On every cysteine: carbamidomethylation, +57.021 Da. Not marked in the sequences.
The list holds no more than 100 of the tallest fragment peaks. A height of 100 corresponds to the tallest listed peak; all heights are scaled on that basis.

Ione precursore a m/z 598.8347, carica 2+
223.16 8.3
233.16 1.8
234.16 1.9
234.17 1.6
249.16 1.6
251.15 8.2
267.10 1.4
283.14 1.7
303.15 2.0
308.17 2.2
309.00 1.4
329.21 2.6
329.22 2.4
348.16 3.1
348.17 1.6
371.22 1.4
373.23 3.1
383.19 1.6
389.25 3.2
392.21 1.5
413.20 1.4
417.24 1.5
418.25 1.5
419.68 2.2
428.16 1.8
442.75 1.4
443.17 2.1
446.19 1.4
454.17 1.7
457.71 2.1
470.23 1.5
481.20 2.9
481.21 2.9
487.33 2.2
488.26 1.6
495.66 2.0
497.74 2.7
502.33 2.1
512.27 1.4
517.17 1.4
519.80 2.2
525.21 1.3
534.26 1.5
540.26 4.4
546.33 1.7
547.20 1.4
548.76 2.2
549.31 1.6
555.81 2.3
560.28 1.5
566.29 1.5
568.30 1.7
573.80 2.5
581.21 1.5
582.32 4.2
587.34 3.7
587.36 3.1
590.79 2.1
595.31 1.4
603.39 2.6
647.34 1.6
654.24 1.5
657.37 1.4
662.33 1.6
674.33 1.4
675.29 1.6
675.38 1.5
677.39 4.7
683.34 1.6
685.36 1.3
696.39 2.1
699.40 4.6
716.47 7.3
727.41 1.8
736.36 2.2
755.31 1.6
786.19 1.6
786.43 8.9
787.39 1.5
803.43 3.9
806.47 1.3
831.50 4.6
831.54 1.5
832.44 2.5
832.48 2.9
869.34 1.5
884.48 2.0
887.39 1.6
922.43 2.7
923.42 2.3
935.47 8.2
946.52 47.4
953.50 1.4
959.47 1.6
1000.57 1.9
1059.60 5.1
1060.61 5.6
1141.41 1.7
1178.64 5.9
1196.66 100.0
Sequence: HIDDLTLITR, 0.99
Mods: none; Calculated monoisotopic mass: 1195.6561 Da; Precursor error: -1.0 ppm; Intensity explained: 51%; Bonds covered: 7 of 9; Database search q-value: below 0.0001; From protein: Type IV secretion system protein virB4 (CCNA_02501, A0A0H3CAP0); Position in protein: 30-39; Organism: Caulobacter vibrioides; Measured neutral mass: 1195.655 Da
Peak identities: 223.16 is a2; 251.15 is b2; 348.17 is b6++; 389.25 is y3; 481.20 is b4; 502.33 is y4; 603.39 is y5; 716.47 is y6; 831.50 is y7; 946.52 is y8; 1059.60 is y9; 1060.61 is y9 isotope; 1196.66 is p

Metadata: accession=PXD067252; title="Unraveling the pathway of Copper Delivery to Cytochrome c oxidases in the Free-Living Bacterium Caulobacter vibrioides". The analysed material came from Caulobacter vibrioides NA1000. Experimental condition: strain: NA1000; material: whole cells. Protease used: trypsin. Analysis was carried out on timsTOF Pro.